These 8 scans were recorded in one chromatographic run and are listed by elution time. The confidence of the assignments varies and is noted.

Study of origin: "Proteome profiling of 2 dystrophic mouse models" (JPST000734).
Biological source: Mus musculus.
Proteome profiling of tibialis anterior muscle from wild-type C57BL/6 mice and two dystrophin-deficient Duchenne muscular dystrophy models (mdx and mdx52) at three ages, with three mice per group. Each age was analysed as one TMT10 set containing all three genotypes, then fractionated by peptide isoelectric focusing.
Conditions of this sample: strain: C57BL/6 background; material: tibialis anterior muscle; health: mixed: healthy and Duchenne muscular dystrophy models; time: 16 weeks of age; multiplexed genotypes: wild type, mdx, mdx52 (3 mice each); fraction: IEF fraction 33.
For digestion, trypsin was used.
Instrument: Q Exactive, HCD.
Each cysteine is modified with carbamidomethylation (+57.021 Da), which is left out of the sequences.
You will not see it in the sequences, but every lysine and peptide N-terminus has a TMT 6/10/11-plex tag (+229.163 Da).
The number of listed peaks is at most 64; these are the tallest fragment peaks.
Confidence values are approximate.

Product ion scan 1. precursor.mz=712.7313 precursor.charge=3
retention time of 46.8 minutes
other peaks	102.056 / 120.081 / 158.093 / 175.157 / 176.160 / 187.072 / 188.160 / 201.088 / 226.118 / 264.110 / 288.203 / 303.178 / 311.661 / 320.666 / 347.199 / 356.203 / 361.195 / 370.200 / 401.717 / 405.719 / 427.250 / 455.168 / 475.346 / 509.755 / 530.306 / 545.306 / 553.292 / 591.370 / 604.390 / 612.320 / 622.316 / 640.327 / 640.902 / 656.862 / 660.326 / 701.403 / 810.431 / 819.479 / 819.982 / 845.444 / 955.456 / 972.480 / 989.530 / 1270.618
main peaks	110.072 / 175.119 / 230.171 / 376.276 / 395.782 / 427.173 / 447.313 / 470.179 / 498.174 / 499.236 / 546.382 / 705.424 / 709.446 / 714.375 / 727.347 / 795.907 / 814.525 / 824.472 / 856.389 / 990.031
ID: N[-17.0265]GDLDEVKDYVAK 70%
Peak assignments:
| m/z | ion |
|---|---|
| 376.276 | y1 |
| 447.313 | y2 |
| 546.382 | y3 |
| 709.446 | y4 |
| 824.472 | y5 |
| 591.370 | y6^2 |
| 640.902 | y7^2 |
| 705.424 | y8^2 |
| 819.479 | y10^2 |
| 499.236 | b3 |
| 612.320 | b4 |
| 727.347 | b5 |
| 856.389 | b6 |
| 955.456 | b7 |
| 656.862 | b8^2 |
| 714.375 | b9^2 |
| 795.907 | b10^2 |
| 845.444 | b11^2 |
| 701.403 | internal DEVK |
| 102.056 | immonium E |
| 230.171 | whole tag |
| 819.982 | y10^2+i |

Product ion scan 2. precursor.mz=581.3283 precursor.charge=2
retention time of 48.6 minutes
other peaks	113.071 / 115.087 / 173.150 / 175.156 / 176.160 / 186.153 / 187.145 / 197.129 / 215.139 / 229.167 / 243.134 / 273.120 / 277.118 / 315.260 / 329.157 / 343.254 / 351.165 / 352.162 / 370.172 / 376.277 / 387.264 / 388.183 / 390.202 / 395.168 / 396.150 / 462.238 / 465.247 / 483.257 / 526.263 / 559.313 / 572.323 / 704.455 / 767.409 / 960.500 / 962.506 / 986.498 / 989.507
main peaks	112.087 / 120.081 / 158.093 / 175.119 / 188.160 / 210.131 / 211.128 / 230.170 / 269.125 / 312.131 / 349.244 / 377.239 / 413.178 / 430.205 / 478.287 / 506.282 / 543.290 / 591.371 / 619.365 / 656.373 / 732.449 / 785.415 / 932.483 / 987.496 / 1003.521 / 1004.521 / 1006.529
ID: FEILTD[-18.0106]GR 85%
Mods: dehydration on D6
Elemental formula: C50[13C]4H85N12[15N]O15
Peak assignments:
| m/z | ion |
|---|---|
| 175.119 | y1 |
| 329.157 | y3 |
| 430.205 | y4 |
| 543.290 | y5 |
| 656.373 | y6 |
| 785.415 | y7 |
| 377.239 | b1 |
| 506.282 | b2 |
| 619.365 | b3 |
| 732.449 | b4 |
| 158.093 | y1-NH3 |
| 312.131 | y3-NH3 |
| 413.178 | y4-NH3 |
| 526.263 | y5-NH3 |
| 767.409 | y7-H2O |
| 349.244 | a1 |
| 478.287 | a2 |
| 591.371 | a3 |
| 704.455 | a4 |
| 572.323 | precursor-H2O^2 |
| 187.145 | internal LT-CO |
| 197.129 | internal LT-H2O |
| 215.139 | internal LT |
| 243.134 | internal EI |
| 112.087 | immonium R-NH3 |
| 120.081 | immonium F |
| 230.170 | whole tag |

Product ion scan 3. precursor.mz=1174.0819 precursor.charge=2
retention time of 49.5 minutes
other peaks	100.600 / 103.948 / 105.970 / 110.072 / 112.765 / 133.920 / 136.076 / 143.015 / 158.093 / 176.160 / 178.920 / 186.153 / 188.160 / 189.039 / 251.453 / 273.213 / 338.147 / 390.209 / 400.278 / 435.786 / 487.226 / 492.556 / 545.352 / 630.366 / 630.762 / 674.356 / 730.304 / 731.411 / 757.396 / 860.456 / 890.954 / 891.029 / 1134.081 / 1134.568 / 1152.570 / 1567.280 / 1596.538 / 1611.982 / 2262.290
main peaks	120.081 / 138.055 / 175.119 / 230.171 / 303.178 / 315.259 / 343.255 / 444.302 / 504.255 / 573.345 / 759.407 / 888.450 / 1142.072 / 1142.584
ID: LTEGEEYTFQVM[+15.9949]AVNSAGR 99%
Mods: oxidation on M12
Elemental formula: C98[13C]4H160N25[15N]O35S
Peak assignments:
| m/z | ion |
|---|---|
| 175.119 | y1 |
| 303.178 | y3 |
| 390.209 | y4 |
| 504.255 | y5 |
| 674.356 | y7 |
| 343.255 | b1 |
| 444.302 | b2 |
| 573.345 | b3 |
| 630.366 | b4 |
| 759.407 | b5 |
| 888.450 | b6 |
| 1152.570 | b8 |
| 158.093 | y1-NH3 |
| 487.226 | y5-NH3 |
| 757.396 | y8-CH4SO |
| 315.259 | a1 |
| 545.352 | a3 |
| 731.411 | a5 |
| 860.456 | a6 |
| 1142.072 | precursor-CH4SO^2 |
| 120.081 | immonium F |
| 136.076 | immonium Y |
| 230.171 | whole tag |

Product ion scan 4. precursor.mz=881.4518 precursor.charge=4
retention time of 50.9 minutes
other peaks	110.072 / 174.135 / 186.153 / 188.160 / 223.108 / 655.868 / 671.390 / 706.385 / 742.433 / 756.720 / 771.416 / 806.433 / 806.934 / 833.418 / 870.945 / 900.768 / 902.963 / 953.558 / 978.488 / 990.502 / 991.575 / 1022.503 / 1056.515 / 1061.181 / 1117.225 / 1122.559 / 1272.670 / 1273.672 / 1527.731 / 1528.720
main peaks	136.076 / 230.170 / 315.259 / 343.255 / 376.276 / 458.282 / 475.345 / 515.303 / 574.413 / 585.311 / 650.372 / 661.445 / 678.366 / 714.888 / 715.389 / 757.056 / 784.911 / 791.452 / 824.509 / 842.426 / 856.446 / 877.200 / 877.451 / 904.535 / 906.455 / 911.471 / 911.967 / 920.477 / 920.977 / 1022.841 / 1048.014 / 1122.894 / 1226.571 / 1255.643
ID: IDGYIISYREEDQPADRW[+31.9898]TEYSVVK 85%
Mods: dioxidation on W18
Elemental formula: C152[13C]8H242N36[15N]2O51
Peak assignments:
| m/z | ion |
|---|---|
| 376.276 | y1 |
| 475.345 | y2 |
| 574.413 | y3 |
| 661.445 | y4 |
| 824.509 | y5 |
| 953.558 | y6 |
| 1272.670 | y8 |
| 714.888 | y9^2 |
| 856.446 | y12^2 |
| 920.477 | y13^2 |
| 1022.503 | y23^3 |
| 343.255 | b1 |
| 458.282 | b2 |
| 515.303 | b3 |
| 678.366 | b4 |
| 791.452 | b5 |
| 904.535 | b6 |
| 991.575 | b7 |
| 655.868 | b9^2 |
| 784.911 | b11^2 |
| 842.426 | b12^2 |
| 906.455 | b13^2 |
| 990.502 | b15^2 |
| 1048.014 | b16^2 |
| 1255.643 | y8-NH3 |
| 911.471 | y13-H2O^2 |
| 911.967 | y13-NH3^2 |
| 833.418 | b12-H2O^2 |
| 315.259 | a1 |
| 650.372 | a4 |
| 877.200 | precursor-NH3^4 |
| 136.076 | immonium Y |
| 230.170 | whole tag |
| 715.389 | y9^2+i |
| 877.451 | precursor-NH3^4+i |
| 920.977 | y13^2+i |
| 1022.841 | y23^3+i |
| 1273.672 | y8+i |

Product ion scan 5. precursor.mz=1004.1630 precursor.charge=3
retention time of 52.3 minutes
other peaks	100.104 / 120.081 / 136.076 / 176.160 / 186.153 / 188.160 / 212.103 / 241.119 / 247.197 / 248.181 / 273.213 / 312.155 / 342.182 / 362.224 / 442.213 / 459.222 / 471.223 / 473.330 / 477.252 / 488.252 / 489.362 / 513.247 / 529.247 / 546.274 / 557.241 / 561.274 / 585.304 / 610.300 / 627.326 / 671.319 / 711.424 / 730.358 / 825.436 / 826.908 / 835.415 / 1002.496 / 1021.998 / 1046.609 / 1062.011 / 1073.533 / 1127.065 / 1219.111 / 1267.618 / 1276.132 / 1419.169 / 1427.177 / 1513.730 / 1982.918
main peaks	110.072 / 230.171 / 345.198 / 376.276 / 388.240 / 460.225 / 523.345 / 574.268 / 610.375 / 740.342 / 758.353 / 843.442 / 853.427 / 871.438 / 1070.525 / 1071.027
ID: DDNPSLPPFERPE[+14.0157]AEAMCTSFK 45% / DDNPSLPPFERPEAE[+14.0157]AMCTSFK 40%
The peaks do not settle the modification site.
Peak assignments (best match):
| m/z | ion |
|---|---|
| 376.276 | y1 |
| 523.345 | y2 |
| 610.375 | y3 |
| 711.424 | y4 |
| 1002.496 | y6 |
| 1073.533 | y7 |
| 1513.730 | y11 |
| 835.415 | y12^2 |
| 1021.998 | y15^2 |
| 1127.065 | y17^2 |
| 1219.111 | y19^2 |
| 1276.132 | y20^2 |
| 345.198 | b1 |
| 460.225 | b2 |
| 574.268 | b3 |
| 671.319 | b4 |
| 758.353 | b5 |
| 871.438 | b6 |
| 1070.525 | b17^2 |
| 826.908 | y12-NH3^2 |
| 1267.618 | y20-NH3^2 |
| 442.213 | b2-H2O |
| 557.241 | b3-NH3 |
| 740.342 | b5-H2O |
| 853.427 | b6-H2O |
| 1062.011 | b17-NH3^2 |
| 546.274 | a3 |
| 730.358 | a5 |
| 843.442 | a6 |
| 212.103 | internal NP |
| 241.119 | internal PE[+14.0157] |
| 312.155 | internal PE[+14.0157]A |
| 342.182 | internal PPF |
| 471.223 | internal PPFE |
| 627.326 | internal PPFER |
| 120.081 | immonium F |
| 230.171 | whole tag |
| 1071.027 | b17^2+i |

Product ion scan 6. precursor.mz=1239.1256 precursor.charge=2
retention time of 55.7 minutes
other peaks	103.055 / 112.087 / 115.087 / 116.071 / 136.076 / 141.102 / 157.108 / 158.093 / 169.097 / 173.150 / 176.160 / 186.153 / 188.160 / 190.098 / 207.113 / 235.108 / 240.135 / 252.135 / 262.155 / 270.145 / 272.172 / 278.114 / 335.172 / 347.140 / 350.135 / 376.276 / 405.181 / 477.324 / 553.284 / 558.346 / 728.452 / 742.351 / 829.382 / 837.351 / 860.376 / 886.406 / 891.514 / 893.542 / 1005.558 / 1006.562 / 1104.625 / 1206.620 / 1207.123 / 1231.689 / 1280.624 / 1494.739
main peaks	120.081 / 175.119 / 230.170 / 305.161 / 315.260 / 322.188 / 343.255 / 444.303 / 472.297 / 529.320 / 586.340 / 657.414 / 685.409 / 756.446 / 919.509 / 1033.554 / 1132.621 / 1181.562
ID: LEGGVAYNVVPATM[+15.9949]SASFDFR with an M+1 precursor 85% / LEGGVAYNVVP[+15.9949]ATMSASFDFR with an M+1 precursor 15%
The peaks do not settle the modification site.
Mods: oxidation on M14
Elemental formula: C108[13C]4H171N26[15N]O34S
Peak assignments (best match):
| m/z | ion |
|---|---|
| 175.119 | y1 |
| 322.188 | y2 |
| 742.351 | y6 |
| 829.382 | y7 |
| 343.255 | b1 |
| 472.297 | b2 |
| 529.320 | b3 |
| 586.340 | b4 |
| 685.409 | b5 |
| 756.446 | b6 |
| 919.509 | b7 |
| 1033.554 | b8 |
| 1132.621 | b9 |
| 1231.689 | b10 |
| 157.108 | y1-H2O |
| 158.093 | y1-NH3 |
| 305.161 | y2-NH3 |
| 1181.562 | y11-CH4SO |
| 1280.624 | y12-CH4SO |
| 315.260 | a1 |
| 444.303 | a2 |
| 558.346 | a4 |
| 657.414 | a5 |
| 728.452 | a6 |
| 891.514 | a7 |
| 1005.558 | a8 |
| 1104.625 | a9 |
| 1206.620 | precursor-CH4SO^2 |
| 141.102 | internal PA-CO |
| 169.097 | internal PA |
| 207.113 | internal AY-CO |
| 235.108 | internal AY |
| 252.135 | internal PAT-H2O |
| 270.145 | internal PAT |
| 278.114 | internal YN |
| 350.135 | internal SFD |
| 112.087 | immonium R-NH3 |
| 120.081 | immonium F |
| 136.076 | immonium Y |
| 230.170 | whole tag |
| 1006.562 | a8+i |
| 1207.123 | precursor-CH4SO^2+i |

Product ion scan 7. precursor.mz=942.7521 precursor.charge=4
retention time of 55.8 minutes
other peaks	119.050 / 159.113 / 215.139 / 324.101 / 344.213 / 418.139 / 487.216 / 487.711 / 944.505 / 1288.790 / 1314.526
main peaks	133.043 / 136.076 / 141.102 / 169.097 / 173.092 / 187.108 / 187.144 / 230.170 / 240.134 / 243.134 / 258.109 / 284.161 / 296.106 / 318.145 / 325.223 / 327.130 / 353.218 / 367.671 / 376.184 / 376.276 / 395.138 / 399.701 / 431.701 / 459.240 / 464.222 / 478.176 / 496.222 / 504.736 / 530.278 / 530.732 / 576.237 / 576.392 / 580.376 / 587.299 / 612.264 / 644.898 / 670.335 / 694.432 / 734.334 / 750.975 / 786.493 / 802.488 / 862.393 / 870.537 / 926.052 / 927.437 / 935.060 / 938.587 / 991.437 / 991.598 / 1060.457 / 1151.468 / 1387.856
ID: NDAGM[+15.9949]QECYATLSVLEPAAIVEKPESIK with an M+1 precursor 99%
Mods: oxidation on M5
Elemental formula: C156[13C]12H275N36[15N]3O53S2
Peak assignments:
| m/z | ion |
|---|---|
| 376.276 | y1 |
| 576.392 | y3 |
| 353.218 | y4^2 |
| 802.488 | y5 |
| 580.376 | y6^2 |
| 1288.790 | y7 |
| 644.898 | y7^2 |
| 1387.856 | y8 |
| 694.432 | y8^2 |
| 750.975 | y9^2 |
| 786.493 | y10^2 |
| 870.537 | y12^2 |
| 935.060 | y13^2 |
| 991.598 | y14^2 |
| 344.213 | b1 |
| 459.240 | b2 |
| 530.278 | b3 |
| 587.299 | b4 |
| 734.334 | b5 |
| 862.393 | b6 |
| 991.437 | b7 |
| 1151.468 | b8 |
| 1314.526 | b9 |
| 926.052 | y13-H2O^2 |
| 670.335 | b5-CH4SO |
| 927.437 | b7-CH4SO |
| 141.102 | internal PA-CO |
| 159.113 | internal SV-CO |
| 169.097 | internal PA |
| 173.092 | internal AT |
| 187.108 | internal SV |
| 187.144 | internal TL-CO |
| 215.139 | internal TL |
| 240.134 | internal PAA |
| 243.134 | internal LE |
| 258.109 | internal QE |
| 296.106 | internal CY-CO |
| 324.101 | internal CY |
| 395.138 | internal CYA |
| 418.139 | internal QEC |
| 133.043 | immonium C(cam) |
| 136.076 | immonium Y |
| 230.170 | whole tag |

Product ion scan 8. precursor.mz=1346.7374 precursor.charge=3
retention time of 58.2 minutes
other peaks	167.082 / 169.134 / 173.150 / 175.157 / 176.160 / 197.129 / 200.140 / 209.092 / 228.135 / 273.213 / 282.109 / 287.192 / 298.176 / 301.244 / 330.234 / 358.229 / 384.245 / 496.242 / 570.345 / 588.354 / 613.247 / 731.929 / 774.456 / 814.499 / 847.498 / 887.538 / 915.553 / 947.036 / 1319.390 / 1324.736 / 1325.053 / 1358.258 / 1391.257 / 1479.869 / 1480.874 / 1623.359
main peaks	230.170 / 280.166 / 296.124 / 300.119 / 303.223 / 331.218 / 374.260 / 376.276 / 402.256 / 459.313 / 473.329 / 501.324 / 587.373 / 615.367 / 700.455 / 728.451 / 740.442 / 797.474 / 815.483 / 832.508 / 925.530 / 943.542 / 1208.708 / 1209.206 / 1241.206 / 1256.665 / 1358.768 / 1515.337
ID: TAVNISQPSEPSDPVTILAENVPPRIELSVEM[+15.9949]K with an M+3 precursor 70% / TAVNISQPSEPSDPVTILAEN[+0.9840]VPPRIELSVEM[+15.9949]K with an M+2 precursor 10%
Deamidation and a 13C precursor both add about 1 Da.
Peak assignments (best match):
| m/z | ion |
|---|---|
| 376.276 | y1 |
| 331.218 | b1 |
| 402.256 | b2 |
| 501.324 | b3 |
| 615.367 | b4 |
| 728.451 | b5 |
| 815.483 | b6 |
| 943.542 | b7 |
| 1256.665 | b10 |
| 459.313 | y2-CH4SO |
| 588.354 | y3-CH4SO |
| 774.456 | y5-CH4SO |
| 887.538 | y6-CH4SO |
| 1479.869 | y11-CH4SO |
| 384.245 | b2-H2O |
| 797.474 | b6-H2O |
| 925.530 | b7-H2O |
| 303.223 | a1 |
| 374.260 | a2 |
| 473.329 | a3 |
| 587.373 | a4 |
| 700.455 | a5 |
| 915.553 | a7 |
| 169.134 | internal PV-CO |
| 197.129 | internal PV |
| 200.140 | internal NI-CO |
| 228.135 | internal NI |
| 280.166 | internal PVT-H2O |
| 282.109 | internal PSD-H2O |
| 298.176 | internal PVT |
| 300.119 | internal PSD |
| 496.242 | internal PSDPV |
| 613.247 | internal PSEPSD |
| 230.170 | whole tag |
| 1480.874 | y11-CH4SO+i |